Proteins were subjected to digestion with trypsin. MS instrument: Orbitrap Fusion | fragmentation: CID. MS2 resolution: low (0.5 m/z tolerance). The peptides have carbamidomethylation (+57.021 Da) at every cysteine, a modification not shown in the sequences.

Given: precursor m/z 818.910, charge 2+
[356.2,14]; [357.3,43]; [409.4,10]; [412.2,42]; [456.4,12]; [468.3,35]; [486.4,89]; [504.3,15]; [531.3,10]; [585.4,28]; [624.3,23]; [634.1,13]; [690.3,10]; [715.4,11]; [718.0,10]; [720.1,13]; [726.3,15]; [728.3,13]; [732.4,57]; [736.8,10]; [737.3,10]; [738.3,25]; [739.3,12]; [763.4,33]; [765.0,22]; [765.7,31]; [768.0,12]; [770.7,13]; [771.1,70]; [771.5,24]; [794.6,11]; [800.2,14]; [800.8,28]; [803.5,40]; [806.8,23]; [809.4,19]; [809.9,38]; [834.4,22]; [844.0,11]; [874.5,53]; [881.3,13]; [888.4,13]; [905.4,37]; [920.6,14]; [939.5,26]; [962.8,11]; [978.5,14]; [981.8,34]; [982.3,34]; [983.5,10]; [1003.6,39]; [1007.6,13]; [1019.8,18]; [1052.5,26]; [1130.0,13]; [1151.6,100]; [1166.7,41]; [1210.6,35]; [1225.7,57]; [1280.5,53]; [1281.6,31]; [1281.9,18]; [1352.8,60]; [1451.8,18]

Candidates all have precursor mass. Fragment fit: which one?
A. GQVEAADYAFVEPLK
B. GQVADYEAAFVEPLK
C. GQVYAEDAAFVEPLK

Option B. Compare the matched b and y ions: 13 for A, 19 for B and 15 for C.

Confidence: very strong, 99%
Marked peaks: 356.2 (b4); 357.3 (y3); 468.3 (y4-H2O); 486.4 (y4); 585.4 (y5); 715.4 (y6-NH3); 732.4 (y6); 763.4 (b7); 803.5 (y7); 809.9 (precursor-H2O(2+)); 834.4 (b8); 874.5 (y8); 888.4 (b9-NH3); 905.4 (b9); 1003.6 (y9); 1052.5 (b10); 1151.6 (b11); 1166.7 (y10); 1280.5 (b12); 1352.8 (y12); 1451.8 (y13)